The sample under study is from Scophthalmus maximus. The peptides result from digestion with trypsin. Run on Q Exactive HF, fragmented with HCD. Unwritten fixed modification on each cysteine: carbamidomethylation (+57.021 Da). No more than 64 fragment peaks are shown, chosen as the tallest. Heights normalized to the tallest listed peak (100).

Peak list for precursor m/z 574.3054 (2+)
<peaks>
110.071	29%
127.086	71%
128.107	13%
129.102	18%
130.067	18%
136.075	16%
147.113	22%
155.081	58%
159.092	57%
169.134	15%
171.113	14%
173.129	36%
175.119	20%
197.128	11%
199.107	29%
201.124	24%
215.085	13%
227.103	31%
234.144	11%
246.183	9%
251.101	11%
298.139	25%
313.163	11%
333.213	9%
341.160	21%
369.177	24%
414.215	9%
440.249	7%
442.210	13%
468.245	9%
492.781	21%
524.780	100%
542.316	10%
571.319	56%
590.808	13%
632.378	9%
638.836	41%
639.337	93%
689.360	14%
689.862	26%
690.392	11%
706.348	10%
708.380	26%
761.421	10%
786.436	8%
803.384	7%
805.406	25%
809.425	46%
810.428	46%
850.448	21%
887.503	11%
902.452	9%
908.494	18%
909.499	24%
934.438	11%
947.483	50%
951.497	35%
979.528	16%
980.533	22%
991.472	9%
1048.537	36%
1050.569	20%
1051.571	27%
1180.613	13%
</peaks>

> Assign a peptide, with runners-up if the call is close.
VTGEEWLVSK (confidence 99%)

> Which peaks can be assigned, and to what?
y1 (147.113) | y2 (234.144) | y3 (333.213) | y5 (632.378) | y6 (761.421) | y8 (947.483) | y9 (1048.537) | b2 (201.124) | y1-H2O (129.102) | b4-H2O (369.177) | a2 (173.129) | immonium W (159.092)

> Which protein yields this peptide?
Major vault protein (F2P81_015476, A0A6A4SDG7), residues 1290 to 1299 (other genes whose proteins hold it: 2).